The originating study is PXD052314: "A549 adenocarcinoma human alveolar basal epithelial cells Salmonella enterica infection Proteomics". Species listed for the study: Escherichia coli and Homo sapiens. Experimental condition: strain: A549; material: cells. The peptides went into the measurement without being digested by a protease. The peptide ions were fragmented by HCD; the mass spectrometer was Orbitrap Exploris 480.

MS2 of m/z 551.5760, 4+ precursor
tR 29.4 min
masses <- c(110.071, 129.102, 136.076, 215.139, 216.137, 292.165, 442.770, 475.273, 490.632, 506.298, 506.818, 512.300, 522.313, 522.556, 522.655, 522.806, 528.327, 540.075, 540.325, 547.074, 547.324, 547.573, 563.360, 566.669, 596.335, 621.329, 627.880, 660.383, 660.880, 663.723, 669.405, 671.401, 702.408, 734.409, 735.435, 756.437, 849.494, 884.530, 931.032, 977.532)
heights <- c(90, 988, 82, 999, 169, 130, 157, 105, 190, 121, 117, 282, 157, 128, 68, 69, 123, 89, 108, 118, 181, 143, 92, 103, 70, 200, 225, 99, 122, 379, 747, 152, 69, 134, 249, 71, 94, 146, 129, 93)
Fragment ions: y2 +PV = 215.139, y4 +YK = 506.298, y5 +D = 621.329, y6 +L = 734.409, y8^2 +SK = 475.273, y10^2 +LE = 596.335, y11^2 +K = 660.383, y13^3 +SK = 512.300, b6 = 669.405, b7 +S = 756.437, b8 +K = 884.530, b8^2 = 442.770, b9^2 +K = 506.818, b10^2 +L = 563.360, b11^2 +E = 627.880, b12^2 +S = 671.401, b13^3 +K = 490.632, b14^3 +L = 528.327, b15^2 +D = 849.494, b15^3 = 566.669, b16^2 +Y = 931.032, b17^3 +K = 663.723, prec-H2O^4 = 547.074, prec-NH3^4 = 547.324, int(YK) = 292.165, imm Y = 136.076, prec-NH3^4 iso1 = 547.573, y11^2 iso1 = 660.880
ID: VRKVADSKKLESKLDYKPV (confident, 99%)
PTMs: none
Elemental formula: C99H171N27O29
Calculated mass: 2202.2736 Da
Precursor mass error: +0.6 ppm
Intensity explained: 71%
Protein match: 26S proteasome regulatory subunit 10B (PSMC6, P62333)
Position in protein: 371-389
Neutral mass: 2202.275 Da
Order not fixed by the main ion series: V1-D6, P18-V19